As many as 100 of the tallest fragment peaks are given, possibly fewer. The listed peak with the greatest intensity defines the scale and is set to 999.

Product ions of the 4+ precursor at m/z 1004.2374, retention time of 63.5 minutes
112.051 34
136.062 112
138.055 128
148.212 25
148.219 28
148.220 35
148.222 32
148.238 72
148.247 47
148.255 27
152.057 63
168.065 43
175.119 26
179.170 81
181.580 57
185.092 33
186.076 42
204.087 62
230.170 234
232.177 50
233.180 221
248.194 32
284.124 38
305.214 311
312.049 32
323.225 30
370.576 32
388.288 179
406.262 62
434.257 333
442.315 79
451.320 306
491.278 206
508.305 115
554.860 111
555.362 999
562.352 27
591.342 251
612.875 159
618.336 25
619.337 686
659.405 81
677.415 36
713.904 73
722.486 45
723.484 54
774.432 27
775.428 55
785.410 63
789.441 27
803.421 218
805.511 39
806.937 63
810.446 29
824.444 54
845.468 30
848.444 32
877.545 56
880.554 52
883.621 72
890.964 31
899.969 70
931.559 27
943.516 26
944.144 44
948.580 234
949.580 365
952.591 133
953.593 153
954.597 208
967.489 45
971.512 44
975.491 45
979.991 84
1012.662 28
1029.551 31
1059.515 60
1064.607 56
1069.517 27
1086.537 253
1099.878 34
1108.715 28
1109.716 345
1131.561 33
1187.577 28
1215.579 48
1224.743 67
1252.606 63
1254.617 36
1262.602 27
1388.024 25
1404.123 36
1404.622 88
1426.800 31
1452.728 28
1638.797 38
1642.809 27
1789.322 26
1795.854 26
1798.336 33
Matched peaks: internal PS (185.092), internal PAD (284.124), intact tag (305.214), y4³⁺ (370.576), a1 (406.262), b1 (434.257), y2²⁺ (442.315), y1 (451.320), b2 (491.278), y4²⁺ (555.362), internal EK(tmtpro) (562.352), a3 (591.342), y5²⁺ (612.875), b3 (619.337), internal PEK(tmtpro) (659.405), y7²⁺ (713.904), internal DPEK(tmtpro) (774.432), a5 (775.428), b5-H2O (785.410), b5 (803.421), y9²⁺ (806.937), b10²⁺ (824.444), internal PADEK(tmtpro) (845.468), y2 (883.621), y11-H2O²⁺ (890.964), y11²⁺ (899.969), a7 (943.516), b13²⁺ (967.489), b7 (971.512), y3 (1012.662), b15-H3PO4²⁺ (1059.515), b8-NH3 (1069.517), b8 (1086.537), y4 (1109.716), b9 (1215.579), y5 (1224.743), b22-H3PO4²⁺ (1404.123), b22-H3PO4²⁺ isotope (1404.622), y7 (1426.800)
Suggested sequence: (tmtpro)-EGQPSPADEK(tmtpro)GNDS(ph)DGEGESDDPEK(tmtpro)K(tmtpro)
Posterior probability: 99%
Modifications: a TMTpro tag on the N-terminus, a TMTpro tag on K10, phosphorylation on S14, a TMTpro tag on K25 and a TMTpro tag on K26
Formula: C139[13C]28H266N35[15N]8O67P
Theoretical neutral mass: 4012.9169 Da
Share of listed intensity explained: 57%
Backbone bonds with an ion: 17 of 25
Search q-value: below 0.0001
From protein: Vacuolar protein sorting-associated protein 4B (VPS4B, O75351)
Protein positions: 89-114
Protein's organism: Homo sapiens

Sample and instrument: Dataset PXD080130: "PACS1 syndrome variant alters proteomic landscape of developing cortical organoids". Organism of origin: Homo sapiens. Recorded for this sample: material: cortical organoids. Cleaved with trypsin. Mass spectrometer Orbitrap Fusion Lumos, fragmentation HCD.